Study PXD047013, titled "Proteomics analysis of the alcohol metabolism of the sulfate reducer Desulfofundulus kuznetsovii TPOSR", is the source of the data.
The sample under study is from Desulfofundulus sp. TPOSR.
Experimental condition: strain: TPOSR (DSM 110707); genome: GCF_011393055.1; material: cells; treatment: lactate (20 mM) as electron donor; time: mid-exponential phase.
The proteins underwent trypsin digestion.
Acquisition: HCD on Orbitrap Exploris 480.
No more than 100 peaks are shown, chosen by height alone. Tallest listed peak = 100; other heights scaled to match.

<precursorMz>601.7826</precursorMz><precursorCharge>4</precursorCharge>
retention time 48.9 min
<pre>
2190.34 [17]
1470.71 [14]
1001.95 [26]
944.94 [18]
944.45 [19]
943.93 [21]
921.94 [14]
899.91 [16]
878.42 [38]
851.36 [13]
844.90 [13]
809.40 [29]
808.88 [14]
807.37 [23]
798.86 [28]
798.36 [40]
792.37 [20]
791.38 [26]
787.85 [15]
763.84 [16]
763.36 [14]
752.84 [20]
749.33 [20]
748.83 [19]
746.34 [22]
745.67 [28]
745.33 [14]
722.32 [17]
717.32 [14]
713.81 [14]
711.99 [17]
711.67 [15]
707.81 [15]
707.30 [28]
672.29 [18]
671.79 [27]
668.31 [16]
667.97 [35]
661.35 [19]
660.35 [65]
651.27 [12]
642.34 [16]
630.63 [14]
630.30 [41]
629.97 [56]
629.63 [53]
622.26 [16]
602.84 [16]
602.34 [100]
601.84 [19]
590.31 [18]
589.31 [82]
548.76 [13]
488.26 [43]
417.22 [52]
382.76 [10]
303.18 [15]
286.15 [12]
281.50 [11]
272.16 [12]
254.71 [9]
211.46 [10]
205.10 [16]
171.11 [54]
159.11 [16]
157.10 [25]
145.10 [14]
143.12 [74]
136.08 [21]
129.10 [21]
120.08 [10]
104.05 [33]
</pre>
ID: VATMDPTALAAFDALSMATANGAR + a calcium ion in place of two protons (+37.947 Da) (site open)
Confidence: 90%
Source protein: 5-methylthioadenosine/S-adenosylhomocysteine deaminase (mtaD, A0A1M6EJ89); Residues: 323-346; Observed mass: 2403.101 Da
Peak labels: y3 (303.18) | y4 (417.22) | y5 (488.26) | y6 (589.31) | y7 (660.35) | y8 (791.38) | y9 (878.42) | y14 2+ (717.32) | y15 2+ (752.84) | y17 2+ (844.90) | y19 2+ (943.93) | b2 (171.11) | b3 (272.16) | y3-NH3 (286.15) | y7-H2O (642.34) | a2 (143.12) | imm M (104.05) | imm F (120.08) | y6 iso1 (590.31)